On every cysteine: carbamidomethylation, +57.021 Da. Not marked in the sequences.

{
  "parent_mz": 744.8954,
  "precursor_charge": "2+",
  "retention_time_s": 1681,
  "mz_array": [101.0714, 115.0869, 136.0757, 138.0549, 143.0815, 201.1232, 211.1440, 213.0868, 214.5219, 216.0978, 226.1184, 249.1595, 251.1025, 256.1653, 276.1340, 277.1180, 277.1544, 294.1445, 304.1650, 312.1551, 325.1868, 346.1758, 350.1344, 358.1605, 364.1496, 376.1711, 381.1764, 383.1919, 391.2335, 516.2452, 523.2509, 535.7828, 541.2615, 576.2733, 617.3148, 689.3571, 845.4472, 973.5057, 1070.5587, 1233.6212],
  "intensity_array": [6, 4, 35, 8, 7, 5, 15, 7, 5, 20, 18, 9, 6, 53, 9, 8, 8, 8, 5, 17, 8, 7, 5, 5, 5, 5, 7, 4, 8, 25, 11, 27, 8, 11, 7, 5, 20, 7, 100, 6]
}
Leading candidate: AALYPQVGLGSQ[Deamidated]AGR
Certainty: 0.70
Precursor neutral mass: 1487.776 Da
Annotated peaks:
1070.5587: y11
256.1653: b3
136.0757: imm Y
535.7828: y11^2+
845.4472: y9
226.1184: int(PQ)
576.2733: y6
249.1595: int(LY-CO)
325.1868: int(PQV)
277.1544: int(LY)
617.3148: y12^2+
143.0815: b2
973.5057: y10
101.0714: imm Q
1233.6212: y12
689.3571: y7
115.0869: a2

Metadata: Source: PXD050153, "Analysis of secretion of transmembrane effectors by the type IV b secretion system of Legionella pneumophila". Sampled organism(s): Legionella pneumophila. Digestion protease: trypsin. The measurements used Q Exactive as the mass spectrometer and HCD for fragmentation.